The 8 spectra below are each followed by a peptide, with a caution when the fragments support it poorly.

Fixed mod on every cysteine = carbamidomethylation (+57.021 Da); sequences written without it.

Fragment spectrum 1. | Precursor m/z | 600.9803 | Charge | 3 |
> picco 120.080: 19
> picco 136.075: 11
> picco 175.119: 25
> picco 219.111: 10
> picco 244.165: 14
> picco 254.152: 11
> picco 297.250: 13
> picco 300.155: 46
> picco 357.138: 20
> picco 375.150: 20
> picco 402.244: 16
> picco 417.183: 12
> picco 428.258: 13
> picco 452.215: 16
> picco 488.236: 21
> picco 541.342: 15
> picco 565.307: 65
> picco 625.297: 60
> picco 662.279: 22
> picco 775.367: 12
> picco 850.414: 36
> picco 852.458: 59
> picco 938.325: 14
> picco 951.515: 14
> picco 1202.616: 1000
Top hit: KFFSDPQVSSLYVQR, 90%
Ions assigned:
> picco 120.080: 19 F immonium
> picco 136.075: 11 Y immonium
> picco 175.119: 25 y1
> picco 219.111: 10 unknown
> picco 244.165: 14 unknown
> picco 254.152: 11 unknown
> picco 297.250: 13 unknown
> picco 300.155: 46 unknown
> picco 357.138: 20 unknown
> picco 375.150: 20 unknown
> picco 402.244: 16 y3
> picco 417.183: 12 unknown
> picco 428.258: 13 unknown
> picco 452.215: 16 unknown
> picco 488.236: 21 unknown
> picco 541.342: 15 unknown
> picco 565.307: 65 y4
> picco 625.297: 60 b5
> picco 662.279: 22 unknown
> picco 775.367: 12 unknown
> picco 850.414: 36 b7
> picco 852.458: 59 y7
> picco 938.325: 14 unknown
> picco 951.515: 14 y8
> picco 1202.616: 1000 unknown

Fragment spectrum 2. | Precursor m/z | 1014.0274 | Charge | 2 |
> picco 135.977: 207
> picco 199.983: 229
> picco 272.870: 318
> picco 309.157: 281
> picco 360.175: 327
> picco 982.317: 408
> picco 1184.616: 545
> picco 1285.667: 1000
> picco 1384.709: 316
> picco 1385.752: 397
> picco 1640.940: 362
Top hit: ACGVGVVVTPEQVEQVVEK, 60%; alternatively anything else, 40%
Ions assigned:
> picco 135.977: 207 unknown
> picco 199.983: 229 unknown
> picco 272.870: 318 unknown
> picco 309.157: 281 unknown
> picco 360.175: 327 unknown
> picco 982.317: 408 unknown
> picco 1184.616: 545 y10
> picco 1285.667: 1000 y11
> picco 1384.709: 316 y12
> picco 1385.752: 397 unknown
> picco 1640.940: 362 unknown

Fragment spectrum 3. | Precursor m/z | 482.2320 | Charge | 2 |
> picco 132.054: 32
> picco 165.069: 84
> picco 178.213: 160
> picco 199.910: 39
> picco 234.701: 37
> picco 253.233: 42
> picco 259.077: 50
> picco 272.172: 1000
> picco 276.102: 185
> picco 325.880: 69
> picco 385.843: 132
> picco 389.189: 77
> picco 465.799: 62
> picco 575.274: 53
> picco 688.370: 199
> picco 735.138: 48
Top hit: M(+15.99)QLTSDPR, 90%
Ions assigned:
> picco 132.054: 32 unknown
> picco 165.069: 84 unknown
> picco 178.213: 160 unknown
> picco 199.910: 39 unknown
> picco 234.701: 37 unknown
> picco 253.233: 42 unknown
> picco 259.077: 50 b2-NH3
> picco 272.172: 1000 y2
> picco 276.102: 185 b2
> picco 325.880: 69 unknown
> picco 385.843: 132 unknown
> picco 389.189: 77 b3
> picco 465.799: 62 unknown
> picco 575.274: 53 y5
> picco 688.370: 199 y6
> picco 735.138: 48 unknown

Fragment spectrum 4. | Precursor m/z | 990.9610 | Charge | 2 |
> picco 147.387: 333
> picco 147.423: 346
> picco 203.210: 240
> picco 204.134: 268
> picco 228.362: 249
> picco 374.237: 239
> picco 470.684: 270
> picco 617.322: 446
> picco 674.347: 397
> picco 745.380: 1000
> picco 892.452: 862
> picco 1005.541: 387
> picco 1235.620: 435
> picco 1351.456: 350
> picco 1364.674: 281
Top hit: SGNGTAEETELFAGGGEGLGK, 90%
Ions assigned:
> picco 147.387: 333 unknown
> picco 147.423: 346 unknown
> picco 203.210: 240 unknown
> picco 204.134: 268 y2
> picco 228.362: 249 unknown
> picco 374.237: 239 y4
> picco 470.684: 270 unknown
> picco 617.322: 446 y7
> picco 674.347: 397 y8
> picco 745.380: 1000 y9
> picco 892.452: 862 y10
> picco 1005.541: 387 y11
> picco 1235.620: 435 y13
> picco 1351.456: 350 unknown
> picco 1364.674: 281 y14

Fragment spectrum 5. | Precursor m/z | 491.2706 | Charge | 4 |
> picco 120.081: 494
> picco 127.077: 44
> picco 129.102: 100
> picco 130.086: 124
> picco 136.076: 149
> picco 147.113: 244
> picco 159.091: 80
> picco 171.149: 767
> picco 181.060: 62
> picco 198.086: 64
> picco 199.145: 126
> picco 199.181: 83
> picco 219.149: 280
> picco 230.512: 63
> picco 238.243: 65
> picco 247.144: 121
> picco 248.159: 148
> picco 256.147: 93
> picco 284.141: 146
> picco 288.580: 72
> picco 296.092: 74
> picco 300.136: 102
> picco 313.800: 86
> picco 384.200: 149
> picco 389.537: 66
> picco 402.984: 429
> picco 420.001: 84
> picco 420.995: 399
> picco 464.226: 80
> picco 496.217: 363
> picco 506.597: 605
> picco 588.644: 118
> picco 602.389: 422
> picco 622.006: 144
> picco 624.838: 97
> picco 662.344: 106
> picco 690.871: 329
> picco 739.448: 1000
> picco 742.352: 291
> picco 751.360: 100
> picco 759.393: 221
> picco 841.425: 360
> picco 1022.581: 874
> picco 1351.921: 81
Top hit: VVFVHGSVDPWHALGITK, 99%
Ions assigned:
> picco 120.081: 494 F immonium
> picco 127.077: 44 unknown
> picco 129.102: 100 y1-H2O
> picco 130.086: 124 y1-NH3
> picco 136.076: 149 unknown
> picco 147.113: 244 y1
> picco 159.091: 80 W immonium
> picco 171.149: 767 a2
> picco 181.060: 62 unknown
> picco 198.086: 64 unknown
> picco 199.145: 126 b2
> picco 199.181: 83 unknown
> picco 219.149: 280 internal-VF-CO
> picco 230.512: 63 unknown
> picco 238.243: 65 unknown
> picco 247.144: 121 internal-VF
> picco 248.159: 148 y2
> picco 256.147: 93 internal-PW-CO
> picco 284.141: 146 internal-PW
> picco 288.580: 72 unknown
> picco 296.092: 74 unknown
> picco 300.136: 102 unknown
> picco 313.800: 86 unknown
> picco 384.200: 149 internal-FVH
> picco 389.537: 66 unknown
> picco 402.984: 429 unknown
> picco 420.001: 84 unknown
> picco 420.995: 399 unknown
> picco 464.226: 80 unknown
> picco 496.217: 363 unknown
> picco 506.597: 605 y14^3
> picco 588.644: 118 y16^3
> picco 602.389: 422 y6
> picco 622.006: 144 unknown
> picco 624.838: 97 unknown
> picco 662.344: 106 y12^2
> picco 690.871: 329 y13^2
> picco 739.448: 1000 y7
> picco 742.352: 291 unknown
> picco 751.360: 100 unknown
> picco 759.393: 221 y14^2
> picco 841.425: 360 unknown
> picco 1022.581: 874 y9
> picco 1351.921: 81 unknown

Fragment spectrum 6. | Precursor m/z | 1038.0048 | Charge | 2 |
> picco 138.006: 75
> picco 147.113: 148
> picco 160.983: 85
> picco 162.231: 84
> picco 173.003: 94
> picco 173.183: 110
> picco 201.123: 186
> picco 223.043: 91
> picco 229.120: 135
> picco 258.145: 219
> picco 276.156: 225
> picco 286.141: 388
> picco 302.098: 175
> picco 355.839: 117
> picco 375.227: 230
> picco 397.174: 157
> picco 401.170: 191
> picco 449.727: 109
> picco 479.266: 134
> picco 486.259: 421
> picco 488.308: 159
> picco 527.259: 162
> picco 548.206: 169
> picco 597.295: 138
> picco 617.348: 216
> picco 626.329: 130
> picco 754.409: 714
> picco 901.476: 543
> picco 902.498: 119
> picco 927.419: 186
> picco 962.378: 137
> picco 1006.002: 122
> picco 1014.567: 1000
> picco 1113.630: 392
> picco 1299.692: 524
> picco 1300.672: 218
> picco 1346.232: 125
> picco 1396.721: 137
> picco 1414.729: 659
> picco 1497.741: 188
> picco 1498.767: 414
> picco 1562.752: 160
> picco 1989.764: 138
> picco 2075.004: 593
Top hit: VEDGLM(+15.99)DGEVLFHELVEK, 99%
Ions assigned:
> picco 138.006: 75 unknown
> picco 147.113: 148 y1
> picco 160.983: 85 unknown
> picco 162.231: 84 unknown
> picco 173.003: 94 unknown
> picco 173.183: 110 unknown
> picco 201.123: 186 a2
> picco 223.043: 91 unknown
> picco 229.120: 135 b2
> picco 258.145: 219 y2-H2O
> picco 276.156: 225 y2
> picco 286.141: 388 internal-DGL
> picco 302.098: 175 internal-EDG
> picco 355.839: 117 unknown
> picco 375.227: 230 y3
> picco 397.174: 157 unknown
> picco 401.170: 191 b4
> picco 449.727: 109 unknown
> picco 479.266: 134 unknown
> picco 486.259: 421 unknown
> picco 488.308: 159 y4
> picco 527.259: 162 internal-LFHE
> picco 548.206: 169 unknown
> picco 597.295: 138 unknown
> picco 617.348: 216 y5
> picco 626.329: 130 unknown
> picco 754.409: 714 y6
> picco 901.476: 543 y7
> picco 902.498: 119 unknown
> picco 927.419: 186 unknown
> picco 962.378: 137 b9
> picco 1006.002: 122 p-CH4SO^2
> picco 1014.567: 1000 y8
> picco 1113.630: 392 y9
> picco 1299.692: 524 y11
> picco 1300.672: 218 unknown
> picco 1346.232: 125 unknown
> picco 1396.721: 137 y12-H2O
> picco 1414.729: 659 y12
> picco 1497.741: 188 unknown
> picco 1498.767: 414 unknown
> picco 1562.752: 160 unknown
> picco 1989.764: 138 unknown
> picco 2075.004: 593 p

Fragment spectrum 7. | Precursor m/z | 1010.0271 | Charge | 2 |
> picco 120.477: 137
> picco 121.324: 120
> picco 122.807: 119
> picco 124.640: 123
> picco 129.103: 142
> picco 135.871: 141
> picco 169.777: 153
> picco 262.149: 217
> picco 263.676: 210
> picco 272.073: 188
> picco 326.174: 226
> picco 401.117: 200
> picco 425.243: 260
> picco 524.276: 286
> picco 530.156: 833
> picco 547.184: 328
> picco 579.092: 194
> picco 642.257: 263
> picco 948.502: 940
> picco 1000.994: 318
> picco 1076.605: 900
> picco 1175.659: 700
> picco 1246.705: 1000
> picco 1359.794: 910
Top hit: QCEEIIAVKPDIVFTEK, 90%
Ions assigned:
> picco 120.477: 137 unknown
> picco 121.324: 120 unknown
> picco 122.807: 119 unknown
> picco 124.640: 123 unknown
> picco 129.103: 142 y1-H2O
> picco 135.871: 141 unknown
> picco 169.777: 153 unknown
> picco 262.149: 217 unknown
> picco 263.676: 210 unknown
> picco 272.073: 188 b2-NH3
> picco 326.174: 226 internal-PDI
> picco 401.117: 200 b3-NH3
> picco 425.243: 260 internal-PDIV
> picco 524.276: 286 y4
> picco 530.156: 833 b4-NH3
> picco 547.184: 328 b4
> picco 579.092: 194 unknown
> picco 642.257: 263 b5-H2O
> picco 948.502: 940 y8
> picco 1000.994: 318 unknown
> picco 1076.605: 900 y9
> picco 1175.659: 700 y10
> picco 1246.705: 1000 y11
> picco 1359.794: 910 y12

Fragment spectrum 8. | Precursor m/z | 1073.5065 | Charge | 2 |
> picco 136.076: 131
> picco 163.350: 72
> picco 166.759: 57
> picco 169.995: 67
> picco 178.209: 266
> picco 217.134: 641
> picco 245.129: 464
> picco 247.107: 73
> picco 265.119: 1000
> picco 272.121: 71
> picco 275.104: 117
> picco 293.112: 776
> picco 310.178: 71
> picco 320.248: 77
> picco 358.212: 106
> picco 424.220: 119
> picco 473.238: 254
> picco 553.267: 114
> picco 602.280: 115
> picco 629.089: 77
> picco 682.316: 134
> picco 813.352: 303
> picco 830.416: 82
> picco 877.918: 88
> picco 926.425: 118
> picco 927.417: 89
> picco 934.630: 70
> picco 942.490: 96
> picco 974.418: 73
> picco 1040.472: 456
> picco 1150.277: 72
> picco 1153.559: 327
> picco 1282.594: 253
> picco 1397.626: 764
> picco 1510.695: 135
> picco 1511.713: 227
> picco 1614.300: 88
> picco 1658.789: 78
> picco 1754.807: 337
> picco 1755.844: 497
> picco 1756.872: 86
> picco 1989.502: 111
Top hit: EYVPFLDELNLMEENYK, 99%
Ions assigned:
> picco 136.076: 131 Y immonium
> picco 163.350: 72 unknown
> picco 166.759: 57 unknown
> picco 169.995: 67 unknown
> picco 178.209: 266 unknown
> picco 217.134: 641 internal-PF-CO
> picco 245.129: 464 internal-PF
> picco 247.107: 73 unknown
> picco 265.119: 1000 a2
> picco 272.121: 71 unknown
> picco 275.104: 117 b2-H2O
> picco 293.112: 776 b2
> picco 310.178: 71 y2
> picco 320.248: 77 unknown
> picco 358.212: 106 internal-PFL
> picco 424.220: 119 y3
> picco 473.238: 254 internal-PFLD
> picco 553.267: 114 y4
> picco 602.280: 115 internal-PFLDE
> picco 629.089: 77 unknown
> picco 682.316: 134 y5
> picco 813.352: 303 y6
> picco 830.416: 82 unknown
> picco 877.918: 88 y14^2
> picco 926.425: 118 y7
> picco 927.417: 89 unknown
> picco 934.630: 70 unknown
> picco 942.490: 96 unknown
> picco 974.418: 73 unknown
> picco 1040.472: 456 y8
> picco 1150.277: 72 unknown
> picco 1153.559: 327 y9
> picco 1282.594: 253 y10
> picco 1397.626: 764 y11
> picco 1510.695: 135 y12
> picco 1511.713: 227 unknown
> picco 1614.300: 88 unknown
> picco 1658.789: 78 unknown
> picco 1754.807: 337 y14
> picco 1755.844: 497 unknown
> picco 1756.872: 86 unknown
> picco 1989.502: 111 unknown

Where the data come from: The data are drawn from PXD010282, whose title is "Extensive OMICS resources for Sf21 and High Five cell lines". Species listed for the study: Spodoptera frugiperda and Trichoplusia ni. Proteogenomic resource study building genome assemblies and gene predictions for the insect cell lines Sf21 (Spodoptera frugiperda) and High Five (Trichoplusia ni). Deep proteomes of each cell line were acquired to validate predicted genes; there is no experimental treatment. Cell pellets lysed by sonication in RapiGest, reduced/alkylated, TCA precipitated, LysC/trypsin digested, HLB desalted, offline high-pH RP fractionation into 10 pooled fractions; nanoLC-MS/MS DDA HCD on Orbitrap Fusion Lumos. The digestion used trypsin. The software merged each recognised isotope cluster into one peak at charge 1.